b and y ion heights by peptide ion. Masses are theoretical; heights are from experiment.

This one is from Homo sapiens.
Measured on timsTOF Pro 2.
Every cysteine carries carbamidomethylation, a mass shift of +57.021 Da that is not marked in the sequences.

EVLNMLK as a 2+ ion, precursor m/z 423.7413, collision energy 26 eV
229.118 16 b2
260.197 23 y2
391.237 35 y3
456.245 8 b4
505.280 48 y4
587.286 17 b5
618.364 100 y5
700.370 15 b6
717.433 15 y6

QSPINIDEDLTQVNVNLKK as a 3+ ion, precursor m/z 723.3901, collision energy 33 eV
216.098 51 b2
471.790 37 y8²⁺
502.335 36 y4
522.314 66 y9²⁺
601.403 41 y5
653.362 9 b6
700.891 65 y12²⁺
715.446 53 y6
758.404 41 y13²⁺
768.389 18 b7
814.515 26 y7
814.946 34 y14²⁺
871.968 100 y15²⁺
897.431 36 b8
928.510 30 y16²⁺
942.573 45 y8
977.036 47 y17²⁺
1012.458 20 b9
1020.552 27 y18²⁺
1043.621 30 y9
1156.705 7 y10
1226.590 17 b11
1515.801 13 y13
1628.885 43 y14

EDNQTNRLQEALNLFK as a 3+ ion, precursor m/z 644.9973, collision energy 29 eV
245.077 31 b2
359.120 27 b3
407.265 28 y3
429.689 48 b7²⁺
481.769 25 y8²⁺
486.231 33 b8²⁺
487.178 33 b4
521.308 24 y4
538.311 25 y9²⁺
550.260 42 b9²⁺
588.226 27 b5
616.362 44 y10²⁺
634.392 30 y5
650.300 34 b11²⁺
673.383 62 y11²⁺
705.429 100 y6
723.907 75 y12²⁺
763.863 22 b13²⁺
787.936 30 y13²⁺
820.405 11 b14²⁺
834.472 57 y7
844.958 28 y14²⁺
902.471 42 y15²⁺
962.531 45 y8
971.454 15 b8
1075.615 23 y9

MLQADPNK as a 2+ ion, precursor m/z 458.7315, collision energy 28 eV
245.132 12 b2
261.156 18 y2
358.208 74 y3
373.190 10 b3
444.228 5 b4
473.235 19 y4
544.273 49 y5
559.254 4 b5
656.307 12 b6
672.331 100 y6
785.415 33 y7

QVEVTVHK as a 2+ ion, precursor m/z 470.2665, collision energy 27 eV
228.134 14 b2
284.172 42 y2
357.177 10 b3
383.240 19 y3
456.245 18 b4
484.288 55 y4
557.293 9 b5
583.356 61 y5
656.361 7 b6
712.399 100 y6
793.420 13 b7
811.467 27 y7

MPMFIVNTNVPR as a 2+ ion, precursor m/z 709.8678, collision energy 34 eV
272.172 85 y2
360.141 82 b3
485.283 58 y4
507.209 69 b4
586.331 52 y5
620.294 71 b5
700.374 100 y6
719.362 51 b6
799.442 85 y7
833.405 40 b7
912.526 75 y8
1059.595 29 y9
1190.635 81 y10
1287.688 77 y11

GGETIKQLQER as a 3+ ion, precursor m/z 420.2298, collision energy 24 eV
244.093 45 b3
401.233 49 y6²⁺
432.220 45 y3
478.264 64 b9²⁺
508.298 37 y8²⁺
545.304 66 y4
572.820 35 y9²⁺
586.320 24 b6
601.330 76 y10²⁺
673.363 100 y5
714.378 22 b7
801.458 25 y6
827.462 36 b8

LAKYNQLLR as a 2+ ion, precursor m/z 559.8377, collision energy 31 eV
288.203 10 y2
313.223 10 b3
401.287 16 y3
476.287 12 b4
529.346 18 y4
590.330 10 b5
643.389 93 y5
718.388 3 b6
806.452 100 y6
831.472 12 b7
934.547 49 y7
944.556 7 b8
1005.584 19 y8

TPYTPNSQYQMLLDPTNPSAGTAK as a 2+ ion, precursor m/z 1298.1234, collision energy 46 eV
534.288 54 y6
631.341 100 y7
943.484 58 y10
1058.511 31 y11
1171.595 57 y12
1180.527 14 b10

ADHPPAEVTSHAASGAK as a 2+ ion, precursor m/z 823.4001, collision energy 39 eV
275.171 37 y3
324.130 100 b3
362.203 37 y4
421.183 50 b4
433.241 29 y5
504.278 49 y6
589.273 30 b6
641.337 34 y7
718.315 51 b7
728.369 63 y8
817.384 44 b8
829.416 52 y9
928.485 42 y10
1128.564 54 y12
1225.617 30 y13
1284.597 34 b13
1322.670 38 y14

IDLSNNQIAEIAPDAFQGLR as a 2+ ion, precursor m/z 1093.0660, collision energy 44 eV
345.224 76 y3
429.234 24 b4
473.283 80 y4
620.352 59 y5
657.320 54 b6
691.389 12 y6
785.379 76 b7
898.463 100 b8
903.468 83 y8
969.500 66 b9
974.505 98 y9
1087.589 22 y10
1098.543 62 b10
1211.627 63 b11
1216.632 63 y11
1282.664 53 b12
1287.669 62 y12
1400.753 90 y13
1494.743 44 b14

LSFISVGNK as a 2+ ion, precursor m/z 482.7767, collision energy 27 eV
261.156 39 y2
318.177 22 y3
348.192 24 b3
417.246 14 y4
504.278 100 y5
548.308 15 b5
617.362 48 y6
764.430 68 y7
818.441 23 b8
851.462 96 y8

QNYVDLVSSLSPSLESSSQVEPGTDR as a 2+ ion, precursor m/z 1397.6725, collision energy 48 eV
290.146 73 y2
545.268 87 y5
674.310 68 y6
773.379 60 y7
832.420 100 b7
901.437 98 y8
1075.501 50 y10
1119.568 40 b10
1206.600 13 b11
1291.576 39 y12
1390.685 40 b13
1675.777 60 y16